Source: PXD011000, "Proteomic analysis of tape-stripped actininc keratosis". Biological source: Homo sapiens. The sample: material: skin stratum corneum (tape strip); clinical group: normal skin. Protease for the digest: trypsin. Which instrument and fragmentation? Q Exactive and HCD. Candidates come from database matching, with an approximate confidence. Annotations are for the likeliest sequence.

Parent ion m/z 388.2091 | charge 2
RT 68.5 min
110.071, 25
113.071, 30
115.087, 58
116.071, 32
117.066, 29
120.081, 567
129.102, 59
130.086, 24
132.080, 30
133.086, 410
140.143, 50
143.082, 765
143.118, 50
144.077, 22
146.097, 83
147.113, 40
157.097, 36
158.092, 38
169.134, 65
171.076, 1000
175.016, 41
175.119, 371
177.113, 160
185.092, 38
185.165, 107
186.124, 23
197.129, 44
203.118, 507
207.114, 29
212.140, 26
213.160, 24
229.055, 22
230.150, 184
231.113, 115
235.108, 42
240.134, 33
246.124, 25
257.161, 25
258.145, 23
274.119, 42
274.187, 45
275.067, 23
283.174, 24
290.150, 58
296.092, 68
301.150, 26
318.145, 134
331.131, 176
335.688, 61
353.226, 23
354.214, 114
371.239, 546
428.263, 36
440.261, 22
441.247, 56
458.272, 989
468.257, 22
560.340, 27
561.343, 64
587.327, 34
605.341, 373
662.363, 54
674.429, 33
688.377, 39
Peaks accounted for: 175.12 = y1 +R; 274.19 = y2 +V; 371.24 = y3 +P; 458.27 = y4 +S; 605.34 = y5 +F; 662.36 = y6 +G; 171.08 = b2 +[Delta:H(2)C(2)]-SG; 318.15 = b3 +F; 158.09 = y1-NH3; 257.16 = y2-NH3; 354.21 = y3-NH3; 440.26 = y4-H2O; 441.25 = y4-NH3; 587.33 = y5-H2O; 143.08 = a2; 290.15 = a3; 157.10 = int(SP-CO); 169.13 = int(PV-CO); 185.09 = int(SP); 197.13 = int(PV); 207.11 = int(FS-CO); 235.11 = int(FS); 120.08 = imm(F)
Peptide: [Delta:H(2)C(2)]-SGFSPVR, 90%
Precursor error: +1.6 ppm
Matched intensity: 65%
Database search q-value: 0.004
Protein: Protein-glutamine gamma-glutamyltransferase E (TGM3, Q08188)
Location: 263-269
Order taken from the database: none